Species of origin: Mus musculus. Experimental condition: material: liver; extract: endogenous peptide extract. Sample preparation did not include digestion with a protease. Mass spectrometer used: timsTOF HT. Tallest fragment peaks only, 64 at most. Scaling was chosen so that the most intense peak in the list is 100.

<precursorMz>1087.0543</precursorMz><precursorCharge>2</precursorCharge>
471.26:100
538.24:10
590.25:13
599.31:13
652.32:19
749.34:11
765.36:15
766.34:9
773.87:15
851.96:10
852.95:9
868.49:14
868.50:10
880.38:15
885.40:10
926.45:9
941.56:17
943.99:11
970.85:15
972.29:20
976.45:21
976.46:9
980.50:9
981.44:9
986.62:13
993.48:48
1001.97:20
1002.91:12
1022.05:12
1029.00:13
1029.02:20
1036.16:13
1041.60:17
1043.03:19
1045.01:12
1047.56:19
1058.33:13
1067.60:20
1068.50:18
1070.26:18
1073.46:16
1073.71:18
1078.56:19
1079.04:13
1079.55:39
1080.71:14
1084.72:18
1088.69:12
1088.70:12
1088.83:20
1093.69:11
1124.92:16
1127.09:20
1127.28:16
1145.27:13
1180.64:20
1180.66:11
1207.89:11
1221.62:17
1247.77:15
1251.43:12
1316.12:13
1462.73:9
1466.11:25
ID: GMVSYLNDLPSQRIQPQQV
Assignment confidence: 0.90
PTMs: none; Theoretical neutral mass: 2172.0997 Da; Explained intensity: 25%; Bond coverage: 7 of 18; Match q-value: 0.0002; Measured neutral mass: 2172.094 Da
Matched peaks:
| m/z | ion |
|---|---|
| 471.26 | y4 |
| 538.24 | b5 |
| 599.31 | y5 |
| 765.36 | b7 |
| 868.50 | y7 |
| 880.38 | b8 |
| 976.45 | b9-NH3 |
| 993.48 | b9 |
| 1078.56 | precursor-NH3²⁺ |
| 1180.64 | y10 |